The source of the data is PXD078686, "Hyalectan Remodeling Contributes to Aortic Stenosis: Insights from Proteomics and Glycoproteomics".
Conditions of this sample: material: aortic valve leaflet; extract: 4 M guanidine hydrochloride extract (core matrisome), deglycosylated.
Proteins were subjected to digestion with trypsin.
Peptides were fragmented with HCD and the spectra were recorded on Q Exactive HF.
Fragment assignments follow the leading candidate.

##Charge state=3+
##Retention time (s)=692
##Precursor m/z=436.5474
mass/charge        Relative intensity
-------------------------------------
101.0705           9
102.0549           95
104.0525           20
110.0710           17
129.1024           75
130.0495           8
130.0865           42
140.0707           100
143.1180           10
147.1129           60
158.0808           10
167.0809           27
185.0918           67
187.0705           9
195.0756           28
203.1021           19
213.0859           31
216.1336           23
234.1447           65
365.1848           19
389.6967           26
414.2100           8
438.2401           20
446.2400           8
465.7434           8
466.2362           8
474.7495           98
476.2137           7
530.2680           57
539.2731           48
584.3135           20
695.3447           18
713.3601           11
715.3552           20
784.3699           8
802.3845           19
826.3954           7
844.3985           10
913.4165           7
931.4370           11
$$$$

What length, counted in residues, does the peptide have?
Residue count: 11.

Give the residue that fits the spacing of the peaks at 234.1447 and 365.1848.
The match is methionine (M): gap 131.0401, residue mass 131.0405.

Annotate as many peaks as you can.
y1 +K 147.1129
y2 +S 234.1447
y3 +M 365.1848
y6(2+) +RQE 389.6967
y7(2+) +L 446.2400
y8(2+) +G 474.7495
y9(2+) +E 539.2731
y1-18 129.1024
y1-17 130.0865
y2-18 216.1336
y4-18 476.2137
y8-18(2+) 465.7434
y8-17(2+) 466.2362
y9-18(2+) 530.2680
b2-18 213.0859
a1 102.0549
a2 203.1021
internal-EG 187.0705
internal-RQE 414.2100
Q immonium 101.0705
M immonium 104.0525

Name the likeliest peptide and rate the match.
{"ETEGLRQEMSK": 0.99}

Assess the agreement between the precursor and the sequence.
Referenced to the computed m/z of 436.5468, the error is +1.3 ppm.

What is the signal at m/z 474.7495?
For m/z 474.7495, the assignment is y8(2+): the last 8 residues (GLRQEMSK), charge 2+.